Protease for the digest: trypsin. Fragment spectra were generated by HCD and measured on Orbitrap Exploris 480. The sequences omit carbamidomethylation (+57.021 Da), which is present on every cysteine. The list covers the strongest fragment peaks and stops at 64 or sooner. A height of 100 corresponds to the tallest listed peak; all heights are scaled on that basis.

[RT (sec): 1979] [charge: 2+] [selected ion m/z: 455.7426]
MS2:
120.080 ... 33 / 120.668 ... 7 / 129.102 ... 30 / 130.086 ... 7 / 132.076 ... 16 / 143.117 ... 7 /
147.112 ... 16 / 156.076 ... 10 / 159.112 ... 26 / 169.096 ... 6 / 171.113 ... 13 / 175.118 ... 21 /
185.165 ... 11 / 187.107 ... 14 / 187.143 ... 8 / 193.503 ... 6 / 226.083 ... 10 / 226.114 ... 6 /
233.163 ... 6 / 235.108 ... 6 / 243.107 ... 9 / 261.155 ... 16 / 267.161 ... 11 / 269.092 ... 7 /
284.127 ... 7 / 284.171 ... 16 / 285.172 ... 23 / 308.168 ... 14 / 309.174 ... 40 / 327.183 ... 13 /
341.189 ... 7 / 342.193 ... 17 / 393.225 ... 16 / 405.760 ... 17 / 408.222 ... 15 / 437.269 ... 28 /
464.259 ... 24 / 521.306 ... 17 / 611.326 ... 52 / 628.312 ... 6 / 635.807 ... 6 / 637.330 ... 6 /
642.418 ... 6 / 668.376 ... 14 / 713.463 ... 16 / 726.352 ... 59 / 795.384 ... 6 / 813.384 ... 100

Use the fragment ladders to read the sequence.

The precursor is at m/z 455.7426, its charge is 2+, and its neutral mass is 909.471 Da.

Stepping through the y ions from the C-terminus, beginning from water plus a proton (19.018):
y1 147.112: +128.094 = K
y2 261.155: +114.043 = N
y3 408.222: +147.067 = F
y4 521.306: +113.084 = L/I
y5 668.376: +147.070 = F
Going from the last y ion to the whole peptide (MH+): 242.10 = a gap that fits N + Q (order open)

From these steps alone: <gap 242.10>FLFNK. L is written for L/I.

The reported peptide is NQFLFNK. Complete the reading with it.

The gap of 242.10 is NQ, calculated 242.102.
The peptide's calculated mass is 909.471 Da.

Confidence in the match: almost certain, 98%
Explained peaks:
120.080	immonium F
129.102	y1-H2O
521.306	y4
261.155	y2
147.112	y1
408.222	y3
668.376	y5
226.083	b2-NH3
243.107	b2
130.086	y1-NH3